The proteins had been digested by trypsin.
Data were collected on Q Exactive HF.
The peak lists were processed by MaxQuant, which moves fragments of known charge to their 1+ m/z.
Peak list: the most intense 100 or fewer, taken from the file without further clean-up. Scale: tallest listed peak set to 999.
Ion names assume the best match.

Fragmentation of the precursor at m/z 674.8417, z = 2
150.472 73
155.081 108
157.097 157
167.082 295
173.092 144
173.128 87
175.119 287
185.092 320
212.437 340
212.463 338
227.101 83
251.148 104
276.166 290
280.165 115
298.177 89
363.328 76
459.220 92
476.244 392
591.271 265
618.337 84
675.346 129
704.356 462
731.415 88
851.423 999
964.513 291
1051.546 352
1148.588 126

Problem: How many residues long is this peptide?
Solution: 12 amino acid residues.

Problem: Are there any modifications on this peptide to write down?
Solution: The answer is no.

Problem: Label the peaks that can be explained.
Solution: 175.119 [y1 +R] | 276.166 [y2 +T] | 476.244 [y4 +AE] | 591.271 [y5 +D] | 704.356 [y6 +L] | 851.423 [y7 +F] | 964.513 [y8 +I] | 1051.546 [y9 +S] | 1148.588 [y10 +P] | 459.220 [y4-17] | 173.092 [a2] | 157.097 [int. PS-28] | 167.082 [int. PS-18] | 185.092 [int. PS] | 280.165 [int. PSI-18] | 298.177 [int. PSI]

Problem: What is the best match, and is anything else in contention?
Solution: EAPSIFLDAETR, probability 99%

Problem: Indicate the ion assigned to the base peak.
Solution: m/z 851.423 is y7: the last 7 residues (FLDAETR), charge 1+.

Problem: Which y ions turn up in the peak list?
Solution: y1, y2, y4, y5, y6, y7, y8, y9 and y10.

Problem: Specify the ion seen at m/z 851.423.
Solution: At m/z 851.423: y7, corresponding to the last 7 residues (FLDAETR), charge 1+.